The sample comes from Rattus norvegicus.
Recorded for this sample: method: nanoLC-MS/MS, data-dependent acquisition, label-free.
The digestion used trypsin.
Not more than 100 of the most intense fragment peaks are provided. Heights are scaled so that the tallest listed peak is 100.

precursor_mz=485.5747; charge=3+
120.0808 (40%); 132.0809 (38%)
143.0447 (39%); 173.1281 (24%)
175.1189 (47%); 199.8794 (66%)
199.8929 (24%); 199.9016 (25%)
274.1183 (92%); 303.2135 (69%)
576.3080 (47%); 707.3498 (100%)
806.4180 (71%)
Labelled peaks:
| m/z | ion |
|---|---|
| 175.12 | y1 +R |
| 303.21 | y2 +K |
| 576.31 | y5 +ASD |
| 707.35 | y6 +M |
| 806.42 | y7 +V |
| 274.12 | a2 |
| 120.08 | F immonium |
Shortlist:
  DWFSIVMASDKR, highly likely, 90%
Molecular formula: C65H99N17O19S | Theoretical neutral mass: 1453.7024 Da | Mass error: -0.1 ppm | Backbone bonds with an ion: 5 of 11 | Neutral mass: 1453.702 Da | Termini: one end was not made by the enzyme | Order not shown by the fragments: D1-I5, A8-D10